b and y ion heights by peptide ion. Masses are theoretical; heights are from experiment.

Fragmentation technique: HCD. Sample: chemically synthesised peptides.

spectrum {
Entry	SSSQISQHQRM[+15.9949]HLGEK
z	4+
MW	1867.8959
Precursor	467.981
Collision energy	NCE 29
147.113[14] [y1]
175.071[38] [b2]
333.177[8] [y3]
384.529[2] [y9(3+)]
427.216[3] [y10(3+)]
443.732[3] [y7(2+)]
446.261[3] [y4]
456.226[31] [y11(3+)]
493.921[36] [y12(3+)]
507.761[7] [y8(2+)]
536.607[12] [y13(3+)]
565.618[78] [y14(3+)]
576.291[20] [y9(2+)]
594.629[28] [y15(3+)]
640.320[10] [y10(2+)]
683.836[89] [y11(2+)]
740.378[100] [y12(2+)]
804.407[9] [y13(2+)]
}

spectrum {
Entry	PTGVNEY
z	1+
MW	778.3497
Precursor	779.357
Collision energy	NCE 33
182.081[3] [y1]
199.108[36] [b2]
256.129[100] [b3]
311.124[7] [y2]
355.198[85] [b4]
425.167[18] [y3]
469.241[40] [b5]
581.257[18] [y5]
598.283[35] [b6]
682.304[5] [y6]
}

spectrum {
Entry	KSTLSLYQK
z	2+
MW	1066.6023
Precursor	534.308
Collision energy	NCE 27
147.113[25] [y1]
216.134[12] [b2]
275.171[13] [y2]
317.182[3] [b3]
430.266[6] [b4]
438.235[13] [y3]
461.256[1] [b8(2+)]
517.298[9] [b5]
551.319[8] [y4]
630.382[16] [b6]
638.351[29] [y5]
751.435[15] [y6]
793.445[17] [b7]
852.483[38] [y7]
921.504[25] [b8]
939.515[100] [y8]
}

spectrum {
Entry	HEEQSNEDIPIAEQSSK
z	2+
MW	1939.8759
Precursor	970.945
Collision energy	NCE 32
147.113[6] [y1]
234.145[15] [y2]
267.109[58] [b2]
321.177[26] [y3]
396.151[18] [b3]
449.235[20] [y4]
485.181[2] [b8(2+)]
524.210[17] [b4]
578.278[21] [y5]
590.249[2] [b10(2+)]
611.242[6] [b5]
649.315[45] [y6]
725.285[7] [b6]
762.399[3] [y7]
854.328[10] [b7]
859.452[100] [y8]
969.354[55] [b8]
972.536[17] [y9]
1082.438[58] [b9]
1087.563[7] [y10]
1179.491[3] [b10]
1216.606[4] [y11]
1292.575[9] [b11]
1330.649[5] [y12]
1363.612[5] [b12]
1417.681[7] [y13]
1492.655[4] [b13]
1545.739[4] [y14]
1620.714[2] [b14]
1674.782[8] [y15]
1803.824[2] [y16]
}

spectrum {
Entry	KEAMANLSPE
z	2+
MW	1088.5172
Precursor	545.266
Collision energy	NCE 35
148.060[8] [y1]
245.113[100] [y2]
258.145[1] [b2]
329.182[1] [b3]
332.145[5] [y3]
460.222[2] [b4]
531.260[2] [b5]
645.302[6] [b6]
758.387[4] [b7]
845.419[9] [b8]
}

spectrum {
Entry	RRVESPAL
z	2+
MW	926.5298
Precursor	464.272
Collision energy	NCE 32
132.102[60] [y1]
271.164[100] [b4(2+)]
300.192[80] [y3]
314.680[60] [b5(2+)]
363.206[40] [b6(2+)]
387.224[40] [y4]
398.725[100] [b7(2+)]
541.320[20] [b4]
}

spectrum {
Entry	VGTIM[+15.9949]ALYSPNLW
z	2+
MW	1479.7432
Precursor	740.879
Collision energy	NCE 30
157.097[2] [b2]
205.097[100] [y1]
258.145[9] [b3]
318.181[41] [y2]
371.229[4] [b4]
432.224[3] [y3]
529.277[44] [y4]
589.301[16] [b6]
616.309[28] [y5]
702.385[25] [b7]
865.449[20] [b8]
952.481[19] [b9]
1163.577[28] [b11]
1276.661[9] [b12]
}